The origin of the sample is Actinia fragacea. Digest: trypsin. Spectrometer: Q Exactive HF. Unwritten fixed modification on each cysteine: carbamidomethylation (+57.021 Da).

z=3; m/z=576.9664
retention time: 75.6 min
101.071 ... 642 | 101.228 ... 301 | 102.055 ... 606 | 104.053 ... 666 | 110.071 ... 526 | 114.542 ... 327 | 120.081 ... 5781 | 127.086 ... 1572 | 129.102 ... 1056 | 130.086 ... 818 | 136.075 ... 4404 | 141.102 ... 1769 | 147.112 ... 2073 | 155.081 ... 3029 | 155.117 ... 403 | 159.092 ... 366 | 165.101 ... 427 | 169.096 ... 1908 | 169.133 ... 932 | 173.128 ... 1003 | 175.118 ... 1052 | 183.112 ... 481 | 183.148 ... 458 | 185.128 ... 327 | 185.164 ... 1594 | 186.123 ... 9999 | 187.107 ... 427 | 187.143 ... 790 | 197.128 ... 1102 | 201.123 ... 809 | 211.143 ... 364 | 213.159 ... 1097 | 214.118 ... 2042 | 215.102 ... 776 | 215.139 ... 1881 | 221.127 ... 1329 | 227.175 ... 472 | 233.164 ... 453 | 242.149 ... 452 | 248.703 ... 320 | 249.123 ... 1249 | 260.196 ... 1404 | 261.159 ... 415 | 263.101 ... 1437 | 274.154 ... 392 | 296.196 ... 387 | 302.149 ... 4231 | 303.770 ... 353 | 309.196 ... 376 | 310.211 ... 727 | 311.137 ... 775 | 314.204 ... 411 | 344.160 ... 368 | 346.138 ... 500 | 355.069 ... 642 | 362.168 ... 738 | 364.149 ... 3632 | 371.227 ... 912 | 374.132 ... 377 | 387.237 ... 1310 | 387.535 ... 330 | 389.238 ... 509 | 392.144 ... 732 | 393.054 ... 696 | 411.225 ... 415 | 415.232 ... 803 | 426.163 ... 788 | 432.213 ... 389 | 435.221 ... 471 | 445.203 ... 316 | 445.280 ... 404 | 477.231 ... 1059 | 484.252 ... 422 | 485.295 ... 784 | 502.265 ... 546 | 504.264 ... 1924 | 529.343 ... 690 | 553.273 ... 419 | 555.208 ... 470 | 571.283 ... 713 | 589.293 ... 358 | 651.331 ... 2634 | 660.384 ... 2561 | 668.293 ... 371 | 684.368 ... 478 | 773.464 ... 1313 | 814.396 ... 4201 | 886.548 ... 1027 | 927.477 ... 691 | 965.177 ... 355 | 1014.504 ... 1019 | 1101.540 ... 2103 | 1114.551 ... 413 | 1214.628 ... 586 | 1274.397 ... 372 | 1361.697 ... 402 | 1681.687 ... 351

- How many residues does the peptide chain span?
  Number of residues: 15.

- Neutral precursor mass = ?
  (m/z − 1.00728) × 3 = 1727.877 Da.

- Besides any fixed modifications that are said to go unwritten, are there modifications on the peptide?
  None to report.

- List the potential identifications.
  NVPGFLSSIYFDELK
P(correct): 99%
Other possibilities: n/a

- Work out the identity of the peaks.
  147.112 [y1], 260.196 [y2], 389.238 [y3], 504.264 [y4], 651.331 [y5], 814.396 [y6], 927.477 [y7], 1014.504 [y8], 1101.540 [y9], 1214.628 [y10], 1361.697 [y11], 214.118 [b2], 129.102 [y1-18], 130.086 [y1-17], 371.227 [y3-18], 186.123 [a2], 571.283 [prec-17(3+)], 302.149 [internal-PGF], 374.132 [internal-FDE-18], 392.144 [internal-FDE], 415.232 [internal-PGFL], 426.163 [internal-YFD], 435.221 [internal-FLSS], 502.265 [internal-PGFLS], 555.208 [internal-YFDE], 589.293 [internal-PGFLSS], 102.055 [imm(E)], 120.081 [imm(F)], 136.075 [imm(Y)]

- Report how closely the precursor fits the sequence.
  Theoretical m/z 576.9663; mass error +0.2 ppm.

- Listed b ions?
  b2.

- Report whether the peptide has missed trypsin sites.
  Missed sites: 0.